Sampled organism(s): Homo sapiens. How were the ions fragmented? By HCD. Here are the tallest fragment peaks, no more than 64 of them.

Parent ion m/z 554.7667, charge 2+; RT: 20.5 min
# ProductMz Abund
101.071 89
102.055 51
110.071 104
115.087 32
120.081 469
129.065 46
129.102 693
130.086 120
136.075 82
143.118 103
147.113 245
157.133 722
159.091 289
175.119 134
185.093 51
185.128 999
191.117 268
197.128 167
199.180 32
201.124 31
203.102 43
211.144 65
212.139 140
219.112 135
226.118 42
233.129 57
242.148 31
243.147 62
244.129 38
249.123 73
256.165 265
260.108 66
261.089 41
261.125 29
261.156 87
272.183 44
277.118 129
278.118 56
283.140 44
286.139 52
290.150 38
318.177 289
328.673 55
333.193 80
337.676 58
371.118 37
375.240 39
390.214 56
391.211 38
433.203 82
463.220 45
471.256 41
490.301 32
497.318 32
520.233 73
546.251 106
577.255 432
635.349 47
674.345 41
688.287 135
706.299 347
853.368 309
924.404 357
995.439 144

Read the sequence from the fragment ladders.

The precursor at m/z 554.7667, charge 2+, has a neutral mass of 1107.519 Da.

From a start of water plus a proton (19.018), the y ions read from the C-terminal end:
y1 147.113: +128.095 = K
y2 261.156: +114.043 = N
y3 318.177: +57.021 = G
y4 433.203: +115.026 = D
y5 520.233: +87.030 = S
y6 577.255: +57.022 = G
y7 706.299: +129.044 = E
y8 853.368: +147.069 = F
y9 924.404: +71.036 = A
y10 995.439: +71.035 = A
The last y ion falls 113.09 short of MH+, which corresponds to L/I

b ions in order from the N-terminus, measured from a proton (1.007):
b2 185.128: +184.121 = maybe A + L/I; order not shown
b3 256.165: +71.037 = A

matched_peptide = LAAFEGSDGNK; calculated_mass = 1107.520 Da. The ladders do not distinguish L from I.

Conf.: very strong
Assignments:
mz,ion
147.113,y(1)
261.156,y(2)
318.177,y(3)
433.203,y(4)
520.233,y(5)
577.255,y(6)
706.299,y(7)
853.368,y(8)
924.404,y(9)
995.439,y(10)
185.128,b(2)
256.165,b(3)
129.102,y(1)-H2O
130.086,y(1)-NH3
244.129,y(2)-NH3
688.287,y(7)-H2O
157.133,a(2)
546.251,precursor-NH3++
191.117,int(AF-CO)
219.112,int(AF)
249.123,int(FE-CO)
277.118,int(FE)
290.150,int(AAF)
102.055,E immonium
120.081,F immonium